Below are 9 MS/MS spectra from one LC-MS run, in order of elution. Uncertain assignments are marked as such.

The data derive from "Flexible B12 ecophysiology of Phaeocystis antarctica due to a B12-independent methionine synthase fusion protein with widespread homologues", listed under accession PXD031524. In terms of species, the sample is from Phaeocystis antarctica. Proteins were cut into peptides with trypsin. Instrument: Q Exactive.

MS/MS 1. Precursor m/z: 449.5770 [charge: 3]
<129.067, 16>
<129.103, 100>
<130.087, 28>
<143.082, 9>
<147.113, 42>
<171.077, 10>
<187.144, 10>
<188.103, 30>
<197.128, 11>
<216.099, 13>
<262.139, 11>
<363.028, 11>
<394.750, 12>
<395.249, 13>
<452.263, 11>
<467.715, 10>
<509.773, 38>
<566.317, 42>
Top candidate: NTLDDEK[+42.0470]VKDK
Chance of being right: 45%
Alternative assignments: NTLDDEKVK[+42.0470]DK 45%
Localization is not certain.
Fragment assignments (best match): 129.10 is y1-H2O | 130.09 is y1-NH3 | 147.11 is y1 | 188.10 is a2 | 216.10 is b2 | 262.14 is y2 | 394.75 is y6++ | 452.26 is y7++ | 509.77 is y8++ | 566.32 is y9++

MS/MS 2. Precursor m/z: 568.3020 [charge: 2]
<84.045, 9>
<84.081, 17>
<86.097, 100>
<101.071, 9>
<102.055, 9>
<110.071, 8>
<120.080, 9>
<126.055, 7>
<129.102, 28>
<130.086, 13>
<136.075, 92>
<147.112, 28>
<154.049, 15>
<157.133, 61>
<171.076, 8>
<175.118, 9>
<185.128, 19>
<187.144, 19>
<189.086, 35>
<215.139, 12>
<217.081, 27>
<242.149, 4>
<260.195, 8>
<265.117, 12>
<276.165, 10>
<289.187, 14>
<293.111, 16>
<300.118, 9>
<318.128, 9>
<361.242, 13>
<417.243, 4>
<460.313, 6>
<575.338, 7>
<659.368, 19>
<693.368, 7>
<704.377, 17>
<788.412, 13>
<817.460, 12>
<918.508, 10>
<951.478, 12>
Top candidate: SETLEDVTLK selected as M+1
Chance of being right: 99%
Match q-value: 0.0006
Fragment assignments: 84.05 is immonium E-H2O | 84.08 is immonium K-NH3 | 86.10 is immonium L/I | 102.06 is immonium E | 129.10 is y1-H2O | 130.09 is y1-NH3 | 147.11 is y1 | 189.09 is a2 | 217.08 is b2 | 260.20 is y2 | 300.12 is b3-H2O | 318.13 is b3 | 361.24 is y3 | 460.31 is y4 | 575.34 is y5 | 704.38 is y6 | 817.46 is y7 | 918.51 is y8

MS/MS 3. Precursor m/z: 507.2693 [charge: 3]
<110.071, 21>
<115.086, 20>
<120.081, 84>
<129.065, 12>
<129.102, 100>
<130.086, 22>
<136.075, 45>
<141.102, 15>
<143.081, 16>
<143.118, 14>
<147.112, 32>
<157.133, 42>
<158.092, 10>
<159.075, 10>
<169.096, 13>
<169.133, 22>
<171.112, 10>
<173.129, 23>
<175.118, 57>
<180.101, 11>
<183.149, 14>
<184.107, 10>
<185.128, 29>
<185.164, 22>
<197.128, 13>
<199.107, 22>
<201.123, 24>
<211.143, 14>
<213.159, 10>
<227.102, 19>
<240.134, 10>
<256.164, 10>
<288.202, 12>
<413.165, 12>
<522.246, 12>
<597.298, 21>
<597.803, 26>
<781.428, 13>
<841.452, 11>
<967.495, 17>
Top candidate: LAAAPEADLKW[+15.9949]YR
Chance of being right: 70%
Fragment assignments: 136.08 is immonium Y | 157.13 is a2 | 158.09 is y1-NH3 | 175.12 is y1 | 185.13 is b2 | 240.13 is internal AAP | 256.16 is b3 | 413.17 is internal PEAD | 522.25 is y3-H2O | 597.30 is y9++ | 597.80 is y9++ iso1 | 781.43 is y5 | 967.50 is y7

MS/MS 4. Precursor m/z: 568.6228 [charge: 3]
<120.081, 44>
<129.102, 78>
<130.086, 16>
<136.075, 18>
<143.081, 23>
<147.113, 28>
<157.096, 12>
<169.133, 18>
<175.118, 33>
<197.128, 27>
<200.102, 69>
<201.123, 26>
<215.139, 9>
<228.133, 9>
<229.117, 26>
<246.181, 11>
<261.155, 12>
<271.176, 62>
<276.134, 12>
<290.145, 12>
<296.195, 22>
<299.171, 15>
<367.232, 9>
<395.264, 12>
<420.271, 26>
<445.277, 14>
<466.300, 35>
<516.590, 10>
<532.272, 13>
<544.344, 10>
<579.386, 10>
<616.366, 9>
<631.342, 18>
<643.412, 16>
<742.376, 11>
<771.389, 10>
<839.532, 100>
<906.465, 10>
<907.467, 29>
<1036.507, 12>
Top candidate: APGAPAGGGGSIGFM[+15.9949]QALK selected as M+1
Chance of being right: 45%
Alternative assignments: AP[+15.9949]GAPAGGGGSIGFMQALK selected as M+1 15%; VAQSDATVMVLGPSGSGK 5%
Fragment assignments (best match): 120.08 is immonium F | 129.10 is y1-H2O | 130.09 is y1-NH3 | 147.11 is y1 | 906.47 is y8-NH3 | 907.47 is y8-NH3 iso1

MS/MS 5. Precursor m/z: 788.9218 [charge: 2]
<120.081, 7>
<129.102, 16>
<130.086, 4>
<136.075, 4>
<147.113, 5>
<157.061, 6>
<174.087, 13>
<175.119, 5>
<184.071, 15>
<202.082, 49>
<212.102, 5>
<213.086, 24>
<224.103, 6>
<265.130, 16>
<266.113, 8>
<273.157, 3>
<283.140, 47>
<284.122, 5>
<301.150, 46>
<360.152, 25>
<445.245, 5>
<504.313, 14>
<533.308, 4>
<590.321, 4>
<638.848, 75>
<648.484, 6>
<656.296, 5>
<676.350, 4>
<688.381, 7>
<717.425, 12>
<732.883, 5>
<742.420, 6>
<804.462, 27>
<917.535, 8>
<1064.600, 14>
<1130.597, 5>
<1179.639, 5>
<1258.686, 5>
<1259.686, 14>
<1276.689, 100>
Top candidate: NSVPDFISNVK[+14.0157]NTK
Chance of being right: 85%
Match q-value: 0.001
Fragment assignments: 120.08 is immonium F | 129.10 is y1-H2O | 130.09 is y1-NH3 | 147.11 is y1 | 174.09 is a2 | 184.07 is b2-H2O | 202.08 is b2 | 213.09 is internal PD | 273.16 is a3 | 283.14 is b3-H2O | 284.12 is b3-NH3 | 301.15 is b3 | 504.31 is y4 | 590.32 is y10++ | 638.85 is y11++ | 688.38 is y12++ | 717.43 is y6 | 804.46 is y7 | 917.54 is y8 | 1064.60 is y9 | 1179.64 is y10 | 1258.69 is y11-H2O | 1276.69 is y11

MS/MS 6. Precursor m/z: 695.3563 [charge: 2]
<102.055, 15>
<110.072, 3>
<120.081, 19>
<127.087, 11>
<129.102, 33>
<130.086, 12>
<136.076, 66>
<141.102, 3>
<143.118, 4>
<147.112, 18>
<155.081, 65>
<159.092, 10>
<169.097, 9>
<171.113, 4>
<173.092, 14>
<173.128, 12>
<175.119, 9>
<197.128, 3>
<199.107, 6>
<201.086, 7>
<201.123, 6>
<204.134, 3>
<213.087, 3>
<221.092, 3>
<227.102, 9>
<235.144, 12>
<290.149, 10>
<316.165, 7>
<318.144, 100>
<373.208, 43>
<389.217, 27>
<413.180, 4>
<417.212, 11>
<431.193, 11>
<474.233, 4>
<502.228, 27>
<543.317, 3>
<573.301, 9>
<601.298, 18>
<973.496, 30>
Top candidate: PGYVPAFDAVPEK
Chance of being right: 99%
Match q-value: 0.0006
Fragment assignments: 102.06 is immonium E | 120.08 is immonium F | 127.09 is a2 | 129.10 is y1-H2O | 130.09 is y1-NH3 | 136.08 is immonium Y | 141.10 is internal PA-CO | 143.12 is internal AV-CO | 147.11 is y1 | 155.08 is b2 | 169.10 is internal PA | 171.11 is internal AV | 197.13 is internal VP | 199.11 is internal PE-CO | 221.09 is internal GY | 227.10 is internal PE | 290.15 is a3 | 316.17 is internal PAF | 318.14 is b3 | 373.21 is y3 | 389.22 is a4 | 417.21 is b4 | 431.19 is internal PAFD | 502.23 is internal PAFDA | 543.32 is y5 | 601.30 is internal PAFDAV | 973.50 is y9

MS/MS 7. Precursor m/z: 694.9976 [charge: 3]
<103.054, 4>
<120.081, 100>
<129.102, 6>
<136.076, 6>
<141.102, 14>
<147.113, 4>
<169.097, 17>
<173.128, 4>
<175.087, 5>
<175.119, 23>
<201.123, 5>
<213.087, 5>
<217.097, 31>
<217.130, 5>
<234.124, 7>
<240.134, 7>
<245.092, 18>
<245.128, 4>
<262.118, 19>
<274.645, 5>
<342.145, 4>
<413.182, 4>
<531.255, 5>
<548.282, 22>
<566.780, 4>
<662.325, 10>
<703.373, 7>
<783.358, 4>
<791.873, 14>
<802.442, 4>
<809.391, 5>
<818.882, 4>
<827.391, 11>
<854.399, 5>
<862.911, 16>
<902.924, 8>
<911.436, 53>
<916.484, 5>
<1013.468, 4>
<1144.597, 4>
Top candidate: FNPAAPR[+14.0157]DYNNFNPFER
Chance of being right: 45%
Alternative assignments: FNPAAPRD[+14.0157]YNNFNPFER 40%
Localization is not certain.
Fragment assignments (best match): 120.08 is immonium F | 136.08 is immonium Y | 141.10 is internal PA-CO | 169.10 is internal PA | 175.12 is y1 | 234.12 is a2 | 240.13 is internal PAA | 245.09 is b2-NH3 | 245.13 is internal PF | 262.12 is b2 | 274.65 is y4++ | 342.15 is b3-NH3 | 413.18 is b4-NH3 | 531.26 is y4-NH3 | 548.28 is y4 | 662.33 is y5 | 783.36 is y12-NH3++ | 791.87 is y12++ | 809.39 is y6 | 818.88 is y13-NH3++ | 827.39 is y13++ | 854.40 is y14-NH3++ | 862.91 is y14++ | 902.92 is y15-NH3++ | 911.44 is y15++

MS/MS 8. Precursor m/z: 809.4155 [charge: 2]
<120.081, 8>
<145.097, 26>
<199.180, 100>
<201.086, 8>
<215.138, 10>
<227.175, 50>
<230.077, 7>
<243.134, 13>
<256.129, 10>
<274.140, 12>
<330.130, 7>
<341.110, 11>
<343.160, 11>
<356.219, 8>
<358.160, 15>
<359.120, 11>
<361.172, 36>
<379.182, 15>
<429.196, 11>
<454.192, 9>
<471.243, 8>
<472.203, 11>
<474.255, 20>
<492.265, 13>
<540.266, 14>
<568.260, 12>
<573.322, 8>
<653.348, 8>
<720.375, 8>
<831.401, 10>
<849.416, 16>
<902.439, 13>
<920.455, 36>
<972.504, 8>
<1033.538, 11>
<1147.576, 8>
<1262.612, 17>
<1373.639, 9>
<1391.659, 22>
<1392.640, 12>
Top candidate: unidentified

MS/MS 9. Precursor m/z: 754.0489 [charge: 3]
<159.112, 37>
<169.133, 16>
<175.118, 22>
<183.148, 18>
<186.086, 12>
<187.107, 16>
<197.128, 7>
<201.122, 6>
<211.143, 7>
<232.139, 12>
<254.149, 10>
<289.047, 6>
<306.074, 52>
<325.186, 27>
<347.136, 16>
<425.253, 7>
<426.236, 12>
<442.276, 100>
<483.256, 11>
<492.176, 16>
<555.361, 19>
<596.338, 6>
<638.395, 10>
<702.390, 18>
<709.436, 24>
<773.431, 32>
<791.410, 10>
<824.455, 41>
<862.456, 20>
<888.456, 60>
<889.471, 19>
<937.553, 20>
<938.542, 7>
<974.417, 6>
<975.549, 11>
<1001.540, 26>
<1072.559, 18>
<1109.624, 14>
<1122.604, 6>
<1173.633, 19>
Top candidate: SVC[+57.0215]EP[+15.9949]VQTGITAIDAM[+15.9949]IPIGR
Chance of being right: 50%
Fragment assignments: 159.11 is a2 | 175.12 is y1 | 183.15 is internal IP-CO | 187.11 is b2 | 211.14 is internal IP | 232.14 is y2 | 347.14 is b3 | 425.25 is y4-NH3 | 442.28 is y4 | 555.36 is y5 | 638.40 is y6-CH4SO | 702.39 is y6 | 709.44 is y7-CH4SO | 773.43 is y7 | 824.46 is y8-CH4SO | 888.46 is y8 | 974.42 is b9 | 1001.54 is y9 | 1109.62 is y11-CH4SO | 1173.63 is y11